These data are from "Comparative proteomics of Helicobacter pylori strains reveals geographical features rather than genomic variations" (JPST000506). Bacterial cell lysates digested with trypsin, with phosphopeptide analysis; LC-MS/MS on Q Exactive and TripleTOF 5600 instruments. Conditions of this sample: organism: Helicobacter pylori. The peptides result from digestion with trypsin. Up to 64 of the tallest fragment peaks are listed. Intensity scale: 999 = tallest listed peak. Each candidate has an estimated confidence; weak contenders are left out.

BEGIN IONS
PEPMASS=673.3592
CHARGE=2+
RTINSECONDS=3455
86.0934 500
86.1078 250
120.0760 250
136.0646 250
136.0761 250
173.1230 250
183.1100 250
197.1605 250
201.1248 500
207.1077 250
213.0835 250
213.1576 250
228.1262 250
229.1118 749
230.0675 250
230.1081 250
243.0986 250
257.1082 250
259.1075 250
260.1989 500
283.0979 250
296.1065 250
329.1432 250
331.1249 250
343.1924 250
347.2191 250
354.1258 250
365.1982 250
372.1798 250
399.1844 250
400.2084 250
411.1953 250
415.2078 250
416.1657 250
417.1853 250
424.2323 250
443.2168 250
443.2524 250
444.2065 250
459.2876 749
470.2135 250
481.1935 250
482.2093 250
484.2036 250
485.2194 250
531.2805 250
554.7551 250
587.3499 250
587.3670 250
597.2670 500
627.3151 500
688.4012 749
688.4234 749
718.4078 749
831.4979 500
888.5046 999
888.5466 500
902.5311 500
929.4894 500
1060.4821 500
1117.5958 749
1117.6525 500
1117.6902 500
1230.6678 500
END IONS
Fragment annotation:
260.1989: y2 +LK
718.4078: y6
831.4979: y7 +L
902.5311: y8 +A
1117.5958: y11 +SGA
444.2065: b5
443.2524: y8-NH3 2+
201.1248: a2
Call: DISGAALEELSLK
Estimated confidence: highly likely
Other possibilities: nothing close
Chemical formula: C58H100N14O22; Calculated monoisotopic mass: 1344.7137 Da; Precursor error: -7.3 ppm; Share of listed intensity explained: 17%; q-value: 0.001; Precursor neutral mass: 1344.704 Da